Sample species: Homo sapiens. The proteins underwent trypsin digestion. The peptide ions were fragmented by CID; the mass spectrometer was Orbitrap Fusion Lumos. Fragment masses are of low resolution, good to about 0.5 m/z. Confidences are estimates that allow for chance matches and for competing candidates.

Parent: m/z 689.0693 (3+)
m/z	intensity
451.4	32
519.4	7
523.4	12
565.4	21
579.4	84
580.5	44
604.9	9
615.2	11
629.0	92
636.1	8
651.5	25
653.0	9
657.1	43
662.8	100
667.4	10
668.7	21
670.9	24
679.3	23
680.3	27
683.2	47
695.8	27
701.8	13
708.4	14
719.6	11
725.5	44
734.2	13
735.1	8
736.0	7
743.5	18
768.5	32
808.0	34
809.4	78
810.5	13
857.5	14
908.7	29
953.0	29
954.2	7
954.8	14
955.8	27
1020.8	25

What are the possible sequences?
* [TMTpro]-LTPLQYHVTQEK[TMTpro]	99%

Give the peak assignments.
451.4  y1+
708.4  y3+
809.4  y4+
908.7  y5+
523.4  y6++
604.9  y7++
725.5  y9++
519.4  b2+
857.5  b5+
1020.8  b6+
579.4  b7++
629.0  b8++
743.5  b10++
808.0  b11++
683.2  precursor-H2O+++
810.5  y4+ isotope

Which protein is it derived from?
Methionine-R-sulfoxide reductase B3 (MSRB3, Q8IXL7), residues 54 to 65.

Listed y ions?
y1, y3, y4, y5, y6, y7 and y9.

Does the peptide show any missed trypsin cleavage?
None.